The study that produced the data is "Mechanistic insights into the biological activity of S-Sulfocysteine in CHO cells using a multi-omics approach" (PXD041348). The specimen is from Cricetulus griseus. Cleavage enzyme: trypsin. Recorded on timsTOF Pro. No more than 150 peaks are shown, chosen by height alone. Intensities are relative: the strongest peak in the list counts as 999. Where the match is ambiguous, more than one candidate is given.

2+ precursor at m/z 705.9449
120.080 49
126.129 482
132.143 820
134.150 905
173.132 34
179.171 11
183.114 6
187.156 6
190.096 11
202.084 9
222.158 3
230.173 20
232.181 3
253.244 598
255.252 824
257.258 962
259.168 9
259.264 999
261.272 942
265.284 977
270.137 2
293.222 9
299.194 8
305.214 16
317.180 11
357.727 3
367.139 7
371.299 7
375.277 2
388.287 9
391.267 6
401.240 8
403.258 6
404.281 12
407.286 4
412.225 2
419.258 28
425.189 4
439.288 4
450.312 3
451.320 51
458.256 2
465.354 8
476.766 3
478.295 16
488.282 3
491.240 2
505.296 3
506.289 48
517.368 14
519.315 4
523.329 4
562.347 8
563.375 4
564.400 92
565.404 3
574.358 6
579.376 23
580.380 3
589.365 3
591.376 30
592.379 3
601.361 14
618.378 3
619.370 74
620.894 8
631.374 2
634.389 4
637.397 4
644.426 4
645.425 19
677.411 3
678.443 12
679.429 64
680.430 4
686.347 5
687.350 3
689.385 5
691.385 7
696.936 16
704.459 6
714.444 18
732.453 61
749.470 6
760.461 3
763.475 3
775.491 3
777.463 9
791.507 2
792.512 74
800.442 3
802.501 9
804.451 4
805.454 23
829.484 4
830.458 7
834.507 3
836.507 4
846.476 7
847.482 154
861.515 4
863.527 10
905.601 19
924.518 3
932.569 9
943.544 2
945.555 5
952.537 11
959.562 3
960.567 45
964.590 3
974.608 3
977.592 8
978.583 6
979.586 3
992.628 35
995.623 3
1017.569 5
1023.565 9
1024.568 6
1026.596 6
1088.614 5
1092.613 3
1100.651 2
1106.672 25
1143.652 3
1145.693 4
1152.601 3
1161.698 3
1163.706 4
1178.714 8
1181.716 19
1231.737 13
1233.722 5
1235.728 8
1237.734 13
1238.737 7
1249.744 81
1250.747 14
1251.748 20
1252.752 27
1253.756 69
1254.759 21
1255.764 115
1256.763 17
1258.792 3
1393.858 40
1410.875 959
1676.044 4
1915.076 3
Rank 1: [TMTpro]-NSILDLK[TMTpro], probability 0.90
Modifications: a TMTpro tag on the N-terminus and a TMTpro tag on K7; Chemical formula: C51[13C]14H113N11[15N]4O18; Calculated monoisotopic mass: 1409.8739 Da; Bonds covered: 6 of 6; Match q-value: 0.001; Measured neutral mass: 1409.875 Da; Order taken from the database: none
Annotation:
1410.875 → precursor
134.150 → reporter
132.143 → reporter
126.129 → reporter
847.482 → b5
564.400 → y2
619.370 → b3
792.512 → y4
679.429 → y3
732.453 → b4
451.320 → y1
506.289 → b2
960.567 → b6
992.628 → y6
591.376 → a3
419.258 → b1
905.601 → y5
714.444 → b4-18
305.214 → intact tag
696.936 → precursor-18^2
478.295 → a2
601.361 → b3-18
932.569 → a6
830.458 → b5-17
704.459 → a4
391.267 → a1
829.484 → b5-18
680.430 → y3 13C
488.282 → b2-18
775.491 → y4-17
974.608 → y6-18
565.404 → y2 13C
592.379 → a3 13C
943.544 → b6-17